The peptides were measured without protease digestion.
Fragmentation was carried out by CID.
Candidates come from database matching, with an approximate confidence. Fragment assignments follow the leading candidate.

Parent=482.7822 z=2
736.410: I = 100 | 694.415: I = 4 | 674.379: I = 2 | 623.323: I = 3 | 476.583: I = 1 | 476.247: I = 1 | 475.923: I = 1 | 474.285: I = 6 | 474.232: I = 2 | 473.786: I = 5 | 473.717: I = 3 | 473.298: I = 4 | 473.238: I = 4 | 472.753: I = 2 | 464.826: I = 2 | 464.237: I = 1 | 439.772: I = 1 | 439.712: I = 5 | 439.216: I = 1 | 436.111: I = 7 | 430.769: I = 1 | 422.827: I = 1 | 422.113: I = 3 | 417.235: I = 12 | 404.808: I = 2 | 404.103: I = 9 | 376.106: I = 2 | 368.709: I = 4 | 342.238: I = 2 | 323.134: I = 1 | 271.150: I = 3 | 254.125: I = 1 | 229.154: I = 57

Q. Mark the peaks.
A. {"y2": 229.154, "b2-17": 254.125, "b2": 271.150, "y3": 342.238, "b7^2": 368.709, "b8^2": 417.235, "b6": 623.323, "y7": 694.415, "b7": 736.410}

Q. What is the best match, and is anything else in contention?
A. NRPPSALPL, 98%

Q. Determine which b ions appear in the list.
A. b2, b6, b7 and b8.

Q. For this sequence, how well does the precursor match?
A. Calculated m/z: 482.7824; error: -0.3 ppm.

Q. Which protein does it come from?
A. Cleavage and polyadenylation specificity factor subunit 7 (CPSF7, Q8N684), residues 226 to 234.